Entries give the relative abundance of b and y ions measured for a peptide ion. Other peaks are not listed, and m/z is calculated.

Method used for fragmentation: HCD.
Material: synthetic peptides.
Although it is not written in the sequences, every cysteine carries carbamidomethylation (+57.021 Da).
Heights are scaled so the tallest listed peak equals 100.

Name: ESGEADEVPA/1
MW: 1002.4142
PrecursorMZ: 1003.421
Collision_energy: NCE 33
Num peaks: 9
187.108 100 y2
217.082 23 b2
274.103 82 b3
286.176 13 y3
403.146 61 b4
474.183 42 b5
589.210 98 b6
718.253 98 b7
817.321 35 b8

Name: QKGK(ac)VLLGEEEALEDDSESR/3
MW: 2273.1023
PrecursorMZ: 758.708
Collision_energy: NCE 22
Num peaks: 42
175.119 1 y1
262.151 10 y2
348.724 3 b6^2
391.194 4 y3
405.266 6 b7^2
475.707 12 y8^2
478.226 7 y4
484.288 5 b4
498.298 8 b9^2
511.225 7 y9^2
562.819 17 b10^2
575.747 5 y10^2
583.356 6 b5
593.253 14 y5
627.340 30 b11^2
640.268 3 y11^2
662.859 64 b12^2
696.440 10 b6
708.279 52 y6
719.401 33 b13^2
733.300 4 y13^2
783.922 25 b14^2
789.842 10 y14^2
809.524 11 b7
837.322 100 y7
841.436 9 b15^2
846.384 5 y15^2
866.546 3 b8
895.918 3 y16^2
898.949 6 b16^2
942.465 3 b17^2
950.406 56 y8
995.588 6 b9
1006.987 4 b18^2
1021.443 27 y9
1124.631 4 b10
1150.486 14 y10
1253.674 5 b11
1279.528 6 y11
1324.711 7 b12
1437.795 1 b13
1465.593 8 y13

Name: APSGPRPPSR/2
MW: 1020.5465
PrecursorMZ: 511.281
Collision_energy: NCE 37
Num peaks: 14
169.097 36 b2
175.119 100 y1
256.129 10 b3
262.151 4 y2
313.151 9 b4
355.209 10 y6^2
359.204 5 y3
383.720 17 y7^2
427.236 14 y8^2
456.257 90 y4
475.762 55 y9^2
566.305 33 b6
847.442 42 b9
853.464 12 y8

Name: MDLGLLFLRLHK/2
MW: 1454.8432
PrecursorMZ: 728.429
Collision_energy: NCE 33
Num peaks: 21
147.113 89 y1
247.075 58 b2
284.172 14 y2
360.159 19 b3
417.180 33 b4
463.800 8 y7^2
530.264 28 b5
548.853 17 y9^2
553.357 25 y4
605.395 53 y10^2
655.376 11 b11^2
666.441 36 y5
813.509 97 y6
926.593 100 y7
1039.677 28 y8
1059.602 22 b9
1096.699 64 y9
1172.686 22 b10
1209.783 11 y10
1309.745 14 b11
1324.810 11 y11